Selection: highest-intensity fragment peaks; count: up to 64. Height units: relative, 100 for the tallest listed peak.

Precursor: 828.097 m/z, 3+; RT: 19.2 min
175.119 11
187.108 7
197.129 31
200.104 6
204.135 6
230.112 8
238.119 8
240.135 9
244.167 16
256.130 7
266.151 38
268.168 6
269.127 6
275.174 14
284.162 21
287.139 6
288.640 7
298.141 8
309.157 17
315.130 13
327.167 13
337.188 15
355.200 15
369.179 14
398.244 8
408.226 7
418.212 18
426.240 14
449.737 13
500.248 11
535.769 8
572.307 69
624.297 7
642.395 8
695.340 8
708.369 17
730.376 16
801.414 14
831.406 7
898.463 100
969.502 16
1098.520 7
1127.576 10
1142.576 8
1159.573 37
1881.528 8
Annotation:
y2-NH3	187.11
int(PV)	197.13
int(AGA)	200.10
y2	204.14
int(SAA)	230.11
int(PAS-H2O)	238.12
int(AAP)	240.14
int(PAS)	256.13
int(PVS-H2O)	266.15
int(APV)	268.17
y3	275.17
int(PVS)	284.16
int(PAE)	298.14
int(DAGA)	315.13
int(SAAP)	327.17
int(APVS)	355.20
int(APAE)	369.18
b3	418.21
int(PVSAA)	426.24
y10++	449.74
b4-NH3	500.25
b11-H2O++	535.77
y6	572.31
y8	730.38
y9	801.41
b8	831.41
y10	898.46
y11	969.50
y13	1127.58
b12	1159.57
Likeliest peptide: KAW[Dioxidation]VDAGAVSAAPVSAAPASAPAEAGK
How sure: 0.35

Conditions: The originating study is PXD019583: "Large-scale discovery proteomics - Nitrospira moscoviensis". Organism(s): Nitrospira moscoviensis. Proteolysis: trypsin. Tandem mass spectra were obtained on Q Exactive.